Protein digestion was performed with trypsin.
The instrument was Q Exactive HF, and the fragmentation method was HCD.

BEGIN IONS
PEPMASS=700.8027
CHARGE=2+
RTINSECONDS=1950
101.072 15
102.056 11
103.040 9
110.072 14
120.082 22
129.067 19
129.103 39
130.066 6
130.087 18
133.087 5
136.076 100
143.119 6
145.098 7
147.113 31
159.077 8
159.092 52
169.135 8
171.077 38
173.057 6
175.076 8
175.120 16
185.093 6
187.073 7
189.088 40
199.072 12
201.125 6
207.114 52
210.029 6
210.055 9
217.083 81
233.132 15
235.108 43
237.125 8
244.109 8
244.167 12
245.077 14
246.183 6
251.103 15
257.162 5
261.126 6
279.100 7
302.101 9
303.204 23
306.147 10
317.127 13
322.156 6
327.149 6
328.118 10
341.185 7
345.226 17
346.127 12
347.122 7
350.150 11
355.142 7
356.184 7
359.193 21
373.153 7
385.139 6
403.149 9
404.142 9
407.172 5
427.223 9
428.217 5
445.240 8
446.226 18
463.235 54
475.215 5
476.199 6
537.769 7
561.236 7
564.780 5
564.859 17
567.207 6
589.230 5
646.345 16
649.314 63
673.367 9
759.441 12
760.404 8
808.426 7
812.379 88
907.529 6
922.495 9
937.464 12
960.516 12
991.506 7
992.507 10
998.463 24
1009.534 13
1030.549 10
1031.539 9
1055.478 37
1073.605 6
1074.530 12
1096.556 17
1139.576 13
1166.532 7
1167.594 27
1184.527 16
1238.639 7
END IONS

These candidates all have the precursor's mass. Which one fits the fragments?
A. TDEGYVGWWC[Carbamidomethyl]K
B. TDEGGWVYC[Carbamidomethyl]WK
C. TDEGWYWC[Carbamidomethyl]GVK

C, i.e. TDEGWYWC[Carbamidomethyl]GVK.

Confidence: 99%
Annotated peaks:
102.06	imm. E
129.10	y1-18
130.09	y1-17
136.08	imm. Y
147.11	y1
159.08	int(EG-28)
159.09	imm. W
187.07	int(EG)
189.09	a2
199.07	b2-18
217.08	b2
244.11	int(GW)
245.08	int(DE)
246.18	y2
302.10	int(DEG)
303.20	y3
317.13	int(C[Carbamidomethyl]GV)
322.16	int(WY-28)
328.12	b3-18
346.13	b3
350.15	int(WY)
355.14	int(EGW-18)
373.15	int(EGW)
385.14	b4-18
403.15	b4
404.14	int(WC[Carbamidomethyl]G)
407.17	int(GWY)
463.24	y4
561.24	a5
567.21	int(YWC[Carbamidomethyl]G)
589.23	b5
649.31	y5
812.38	y6
998.46	y7
1055.48	y8
1184.53	y9